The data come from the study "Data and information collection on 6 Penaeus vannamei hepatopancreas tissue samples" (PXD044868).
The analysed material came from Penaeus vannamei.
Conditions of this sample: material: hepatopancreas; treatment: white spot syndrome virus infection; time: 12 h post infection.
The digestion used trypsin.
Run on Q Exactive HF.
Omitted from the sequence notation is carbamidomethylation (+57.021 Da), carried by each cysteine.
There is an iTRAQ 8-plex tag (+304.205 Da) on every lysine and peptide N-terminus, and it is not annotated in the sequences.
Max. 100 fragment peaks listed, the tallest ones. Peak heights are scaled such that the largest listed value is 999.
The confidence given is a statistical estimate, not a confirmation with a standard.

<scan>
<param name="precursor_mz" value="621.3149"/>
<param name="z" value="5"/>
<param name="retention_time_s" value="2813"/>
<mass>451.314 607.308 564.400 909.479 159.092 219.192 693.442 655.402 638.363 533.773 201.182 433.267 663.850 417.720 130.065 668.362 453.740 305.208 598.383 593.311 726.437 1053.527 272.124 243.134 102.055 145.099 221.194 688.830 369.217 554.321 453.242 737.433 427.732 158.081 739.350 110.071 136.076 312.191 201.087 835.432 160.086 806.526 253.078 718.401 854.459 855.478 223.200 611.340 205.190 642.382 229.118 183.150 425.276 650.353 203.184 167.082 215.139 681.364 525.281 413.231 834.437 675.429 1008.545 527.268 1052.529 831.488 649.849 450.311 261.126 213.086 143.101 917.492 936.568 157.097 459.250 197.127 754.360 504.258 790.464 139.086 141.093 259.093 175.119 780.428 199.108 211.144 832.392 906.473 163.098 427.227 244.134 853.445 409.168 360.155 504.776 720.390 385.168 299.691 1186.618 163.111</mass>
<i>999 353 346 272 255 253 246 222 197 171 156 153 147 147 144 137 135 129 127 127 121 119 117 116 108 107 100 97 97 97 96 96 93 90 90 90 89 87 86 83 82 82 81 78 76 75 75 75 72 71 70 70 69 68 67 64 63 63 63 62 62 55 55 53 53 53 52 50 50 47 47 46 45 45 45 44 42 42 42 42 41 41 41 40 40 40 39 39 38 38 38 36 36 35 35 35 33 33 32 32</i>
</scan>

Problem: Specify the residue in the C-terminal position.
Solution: K (lysine).

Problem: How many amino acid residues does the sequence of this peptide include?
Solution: Residues: 22.

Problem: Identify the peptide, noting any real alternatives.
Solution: SLHPDPDFILWTGDDTAHVDDK (prob. 0.99)

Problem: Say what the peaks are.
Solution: 110.071 is immonium H, 159.092 is immonium W, 305.208 is intact tag, 360.155 is int(PDF), 427.732 is b5(2+), 451.314 is y1, 459.250 is y5(2+), 533.773 is b7(2+), 607.308 is b8(2+), 642.382 is b3, 663.850 is b9(2+), 681.364 is y3, 688.830 is y10(2+), 720.390 is b10(2+), 739.350 is y11(2+), 780.428 is y4, 832.392 is y12(2+), 854.459 is b5, 917.492 is y5

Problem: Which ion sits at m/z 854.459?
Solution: Assignment for m/z 854.459: b5, i.e. the first 5 residues (SLHPD), charge 1+.